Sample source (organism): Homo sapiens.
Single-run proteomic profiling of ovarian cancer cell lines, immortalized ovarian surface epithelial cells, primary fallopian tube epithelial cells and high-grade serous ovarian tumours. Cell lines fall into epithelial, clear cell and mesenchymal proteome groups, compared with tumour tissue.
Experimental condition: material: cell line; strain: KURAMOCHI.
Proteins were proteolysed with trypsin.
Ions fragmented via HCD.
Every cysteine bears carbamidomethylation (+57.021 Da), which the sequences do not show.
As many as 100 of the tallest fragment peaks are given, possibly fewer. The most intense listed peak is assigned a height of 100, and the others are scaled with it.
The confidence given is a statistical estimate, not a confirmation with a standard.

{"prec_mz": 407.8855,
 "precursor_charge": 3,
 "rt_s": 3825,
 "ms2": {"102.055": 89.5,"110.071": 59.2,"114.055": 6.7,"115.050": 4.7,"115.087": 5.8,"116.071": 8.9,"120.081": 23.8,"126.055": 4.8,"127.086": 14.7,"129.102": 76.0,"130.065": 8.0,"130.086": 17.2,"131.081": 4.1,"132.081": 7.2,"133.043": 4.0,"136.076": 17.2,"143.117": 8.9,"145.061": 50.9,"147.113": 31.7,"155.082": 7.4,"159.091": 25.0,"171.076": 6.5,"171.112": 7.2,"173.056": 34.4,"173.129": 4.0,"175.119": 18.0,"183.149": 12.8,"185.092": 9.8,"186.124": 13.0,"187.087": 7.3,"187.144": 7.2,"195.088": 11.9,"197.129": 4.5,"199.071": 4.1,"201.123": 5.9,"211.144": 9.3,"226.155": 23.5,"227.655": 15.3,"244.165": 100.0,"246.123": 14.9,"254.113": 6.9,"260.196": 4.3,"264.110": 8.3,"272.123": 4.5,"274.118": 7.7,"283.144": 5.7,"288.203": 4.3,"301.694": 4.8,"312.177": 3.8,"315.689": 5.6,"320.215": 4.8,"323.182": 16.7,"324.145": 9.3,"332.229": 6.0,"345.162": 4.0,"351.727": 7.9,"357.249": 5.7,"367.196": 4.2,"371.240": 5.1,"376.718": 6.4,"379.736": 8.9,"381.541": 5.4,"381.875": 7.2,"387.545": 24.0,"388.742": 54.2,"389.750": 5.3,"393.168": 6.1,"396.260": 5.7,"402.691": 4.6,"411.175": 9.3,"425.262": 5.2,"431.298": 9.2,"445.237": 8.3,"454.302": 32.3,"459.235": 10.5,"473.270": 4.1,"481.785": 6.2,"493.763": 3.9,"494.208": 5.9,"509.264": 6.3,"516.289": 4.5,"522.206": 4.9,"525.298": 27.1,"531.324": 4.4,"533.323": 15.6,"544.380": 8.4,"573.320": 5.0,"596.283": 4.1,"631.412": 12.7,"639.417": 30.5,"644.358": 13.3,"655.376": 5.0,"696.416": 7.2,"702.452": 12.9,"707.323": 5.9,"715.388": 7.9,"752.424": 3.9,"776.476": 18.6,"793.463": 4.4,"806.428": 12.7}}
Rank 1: [+43.0058]-ESWHGKPLPK (confidence 99%)
PTMs: carbamylation on the N-terminus
Chemical formula: C56H84N16O15
Precursor error: +3.6 ppm
Intensity explained: 56%
Bond coverage: 8 of 9
Protein match: Transketolase (TKT, P29401)
Precursor neutral mass: 1220.635 Da
Residues whose order the peaks leave open: G5-K6
Interpreted peaks: 102.055 imm E, 110.071 imm H, 129.102 y1-H2O, 130.086 y1-NH3, 145.061 a1, 147.113 y1, 159.091 imm W, 173.056 b1, 226.155 y2-H2O, 227.655 y4^2, 244.165 y2, 320.215 y6^2, 323.182 int(HGK), 357.249 y3, 388.742 y7^2, 393.168 int(SWH-H2O), 396.260 int(GKPL), 411.175 int(SWH), 454.302 y4, 473.270 y8-NH3^2, 481.785 y8^2, 509.264 int(WHGK), 516.289 y9-H2O^2, 525.298 y9^2, 639.417 y6, 776.476 y7